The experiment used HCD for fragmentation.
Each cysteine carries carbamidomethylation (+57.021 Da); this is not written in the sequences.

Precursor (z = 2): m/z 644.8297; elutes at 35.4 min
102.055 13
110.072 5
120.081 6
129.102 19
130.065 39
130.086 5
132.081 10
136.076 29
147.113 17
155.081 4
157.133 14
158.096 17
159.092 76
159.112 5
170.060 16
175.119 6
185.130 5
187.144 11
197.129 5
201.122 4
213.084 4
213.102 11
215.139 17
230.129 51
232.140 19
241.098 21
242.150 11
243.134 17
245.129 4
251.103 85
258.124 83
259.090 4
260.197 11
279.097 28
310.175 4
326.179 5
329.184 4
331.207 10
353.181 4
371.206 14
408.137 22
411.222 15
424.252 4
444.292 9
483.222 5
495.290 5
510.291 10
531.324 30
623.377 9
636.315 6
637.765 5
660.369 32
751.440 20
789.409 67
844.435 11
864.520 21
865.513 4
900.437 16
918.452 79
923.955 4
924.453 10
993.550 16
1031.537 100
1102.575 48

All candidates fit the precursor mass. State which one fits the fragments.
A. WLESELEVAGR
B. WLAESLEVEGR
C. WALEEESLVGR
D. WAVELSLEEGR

Best fit: C
Matched b and y fragment ions: 3 for A, 6 for B, 12 for C and 5 for D.

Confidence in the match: 99%
Labelled peaks: 175.12 [y1 +R], 232.14 [y2 +G], 331.21 [y3 +V], 444.29 [y4 +L], 531.32 [y5 +S], 660.37 [y6 +E], 789.41 [y7 +E], 918.45 [y8 +E], 1031.54 [y9 +L], 1102.58 [y10 +A], 258.12 [b2 +WA], 371.21 [b3 +L], 900.44 [y8-18], 230.13 [a2], 636.32 [parent-17^2+], 157.13 [int(AL-28)], 185.13 [int(AL)], 201.12 [int(SL)], 215.14 [int(LE-28)], 243.13 [int(LE)], 259.09 [int(EE)], 102.06 [imm(E)], 159.09 [imm(W)]